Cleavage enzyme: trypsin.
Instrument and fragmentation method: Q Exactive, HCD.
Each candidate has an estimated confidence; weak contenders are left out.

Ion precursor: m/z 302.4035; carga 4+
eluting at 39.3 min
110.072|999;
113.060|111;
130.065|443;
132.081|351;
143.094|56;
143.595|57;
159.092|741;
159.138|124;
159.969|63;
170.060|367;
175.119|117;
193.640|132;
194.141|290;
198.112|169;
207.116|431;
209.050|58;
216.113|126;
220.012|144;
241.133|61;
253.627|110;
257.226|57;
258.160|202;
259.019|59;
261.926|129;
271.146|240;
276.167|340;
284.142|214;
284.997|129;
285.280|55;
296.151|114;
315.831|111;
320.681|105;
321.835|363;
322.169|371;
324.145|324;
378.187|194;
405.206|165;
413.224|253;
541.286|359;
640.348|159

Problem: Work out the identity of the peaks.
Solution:
- 175.119: y1 +R
- 276.167: y2 +T
- 413.224: y3 +H
- 207.116: y3^2
- 541.286: y5 +GA
- 271.146: y5^2
- 640.348: y6 +V
- 320.681: y6^2
- 321.835: y8^3 +HW
- 258.160: y2-H2O
- 198.112: y3-H2O^2
- 405.206: y7-NH3^2
- 216.113: a2
- 296.151: internal WH-CO
- 324.145: internal WH
- 110.072: immonium H
- 159.092: immonium W
- 322.169: y8^3 iso1

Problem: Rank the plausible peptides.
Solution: GWHWVGAHTR 99%